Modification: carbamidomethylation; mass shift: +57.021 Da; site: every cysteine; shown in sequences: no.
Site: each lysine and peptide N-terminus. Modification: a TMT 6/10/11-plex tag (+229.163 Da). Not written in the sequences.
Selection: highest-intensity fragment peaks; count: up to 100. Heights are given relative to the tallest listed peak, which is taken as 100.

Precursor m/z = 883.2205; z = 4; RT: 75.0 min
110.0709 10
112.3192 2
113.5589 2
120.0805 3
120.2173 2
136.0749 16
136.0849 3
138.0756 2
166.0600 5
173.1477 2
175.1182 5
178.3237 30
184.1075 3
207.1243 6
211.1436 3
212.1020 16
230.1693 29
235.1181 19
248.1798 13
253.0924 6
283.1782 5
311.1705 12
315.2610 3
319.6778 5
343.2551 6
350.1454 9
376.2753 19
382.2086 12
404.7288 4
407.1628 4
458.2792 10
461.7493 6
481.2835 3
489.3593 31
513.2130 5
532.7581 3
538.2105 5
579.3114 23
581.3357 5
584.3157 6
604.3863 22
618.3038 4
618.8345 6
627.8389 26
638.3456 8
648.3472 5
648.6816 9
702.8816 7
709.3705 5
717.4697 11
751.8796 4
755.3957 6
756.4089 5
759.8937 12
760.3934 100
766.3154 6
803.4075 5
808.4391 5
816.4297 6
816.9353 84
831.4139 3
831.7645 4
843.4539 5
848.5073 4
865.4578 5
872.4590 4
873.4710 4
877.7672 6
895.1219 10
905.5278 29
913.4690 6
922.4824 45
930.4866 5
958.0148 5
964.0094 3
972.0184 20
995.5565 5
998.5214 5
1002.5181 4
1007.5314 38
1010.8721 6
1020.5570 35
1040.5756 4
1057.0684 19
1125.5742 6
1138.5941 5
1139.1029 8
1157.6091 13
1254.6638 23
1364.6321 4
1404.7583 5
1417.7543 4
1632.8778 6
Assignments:
760.3934	b_9++
816.9353	b_10++
922.4824	b_12++
1007.5314	b_14++
1020.5570	y_7
489.3593	y_2
230.1693	whole tag
905.5278	y_6
627.8389	y_9++
1254.6638	y_9
579.3114	y_8++
604.3863	y_3
972.0184	b_13++
376.2753	y_1
1057.0684	b_15++
235.1181	internal-PH
212.1020	internal-PN
136.0749	imm Y
1157.6091	y_8
311.1705	internal-PNV
382.2086	internal-PNVA
717.4697	y_4
458.2792	b_2
110.0709	imm H
350.1454	internal-PHN[Deamidated]
1139.1029	b_16++ isotope
702.8816	b_8++
618.8345	y_9-H2O++
207.1243	internal-PH-CO
253.0924	internal-HN[Deamidated]
343.2551	b_1
1632.8778	b_10
913.4690	b_12-H2O++
581.3357	b_6++
538.2105	internal-PHN[Deamidated]GM
865.4578	b_11++
709.3705	y_10++
998.5214	b_14-H2O++
1404.7583	b_8
1138.5941	b_16++
751.8796	b_9-NH3++
848.5073	y_5
618.3038	b_3
211.1436	internal-IP
184.1075	internal-PN-CO
315.2610	a_1
Proposed sequence: IDCVSKNEDIPNVAVYPHN[Deamidated]GMIDLK
Estimated probability: 0.99
Formula: C147[13C]12H256N35[15N]3O47S2 | Calculated monoisotopic mass: 3528.8565 Da | Matched intensity: 75% | Backbone bonds with an ion: 21 of 24 | Protein's organism: Homo sapiens | Measured neutral mass: 3528.853 Da | Residues the ladder does not order: V4-K6, N7-E8

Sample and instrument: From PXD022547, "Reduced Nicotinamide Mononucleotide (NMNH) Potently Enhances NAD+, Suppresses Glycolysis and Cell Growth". organism=Homo sapiens. The sample: material: cultured cells. Digestion was done with trypsin. Peptides were fragmented with HCD and the spectra were recorded on Orbitrap Fusion Lumos.